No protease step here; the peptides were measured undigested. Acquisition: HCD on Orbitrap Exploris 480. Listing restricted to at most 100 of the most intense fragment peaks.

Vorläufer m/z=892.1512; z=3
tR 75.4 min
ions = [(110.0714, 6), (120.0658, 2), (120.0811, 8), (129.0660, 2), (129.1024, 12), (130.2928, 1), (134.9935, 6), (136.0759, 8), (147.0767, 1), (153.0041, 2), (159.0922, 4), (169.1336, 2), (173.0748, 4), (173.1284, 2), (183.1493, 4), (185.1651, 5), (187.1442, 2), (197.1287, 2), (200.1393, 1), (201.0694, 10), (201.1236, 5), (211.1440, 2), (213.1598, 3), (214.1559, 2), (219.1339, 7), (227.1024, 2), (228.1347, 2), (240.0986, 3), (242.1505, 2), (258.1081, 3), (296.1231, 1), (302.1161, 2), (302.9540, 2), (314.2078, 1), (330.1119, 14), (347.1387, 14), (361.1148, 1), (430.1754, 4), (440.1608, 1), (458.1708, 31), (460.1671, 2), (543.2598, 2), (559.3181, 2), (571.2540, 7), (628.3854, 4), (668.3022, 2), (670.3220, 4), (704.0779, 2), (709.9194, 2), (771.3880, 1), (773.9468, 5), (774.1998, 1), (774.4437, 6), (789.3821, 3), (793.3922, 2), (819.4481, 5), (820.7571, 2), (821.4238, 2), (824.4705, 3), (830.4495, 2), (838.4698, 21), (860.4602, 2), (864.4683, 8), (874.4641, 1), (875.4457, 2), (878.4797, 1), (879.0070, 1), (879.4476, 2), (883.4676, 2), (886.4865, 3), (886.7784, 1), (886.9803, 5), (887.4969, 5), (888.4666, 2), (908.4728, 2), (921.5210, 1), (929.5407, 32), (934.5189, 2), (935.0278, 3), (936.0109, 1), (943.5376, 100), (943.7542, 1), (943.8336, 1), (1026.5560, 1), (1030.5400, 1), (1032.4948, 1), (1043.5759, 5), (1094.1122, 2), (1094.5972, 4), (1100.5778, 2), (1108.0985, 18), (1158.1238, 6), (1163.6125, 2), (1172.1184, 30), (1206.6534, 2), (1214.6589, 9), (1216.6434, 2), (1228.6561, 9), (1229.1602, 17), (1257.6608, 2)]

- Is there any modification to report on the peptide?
  None.

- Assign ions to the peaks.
  120.0658 -> y1 +T | 219.1339 -> y2 +V | 789.3821 -> y7 | 628.3854 -> b10^2+ | 709.9194 -> b11^2+ +Y | 773.9468 -> b12^2+ +Q | 838.4698 -> b13^2+ +E | 943.5376 -> b15^2+ +PI | 1043.5759 -> b17^2+ +PC | 1108.0985 -> b18^2+ +E | 1172.1184 -> b19^2+ +Q | 1228.6561 -> b20^2+ +L | 201.1236 -> y2-18 | 314.2078 -> y3-18 | 878.4797 -> b14-17^2+ | 935.0278 -> b15-17^2+ | 1163.6125 -> b19-17^2+ | 173.0748 -> internal PC-28 | 183.1493 -> internal PI-28 | 185.1651 -> internal LV-28 | 201.0694 -> internal PC | 211.1440 -> internal PI | 213.1598 -> internal LV | 214.1559 -> internal LQ-28 | 227.1024 -> internal EP | 240.0986 -> internal QE-18 | 242.1505 -> internal LQ | 258.1081 -> internal QE | 330.1119 -> internal PCE | 458.1708 -> internal PCEQ | 571.2540 -> internal PCEQL | 670.3220 -> internal PCEQLV | 136.0759 -> imm. Y | 774.4437 -> b12^2+ M+1 | 1229.1602 -> b20^2+ M+1

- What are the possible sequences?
  RLIAQRYLLQYQEPIPCEQLVT
Probability correct: 0.99

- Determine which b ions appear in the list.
  b10, b11, b12, b13, b15, b17, b18, b19 and b20.

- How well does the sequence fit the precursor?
  Error in ppm: +0.2 (calculated m/z 892.1510).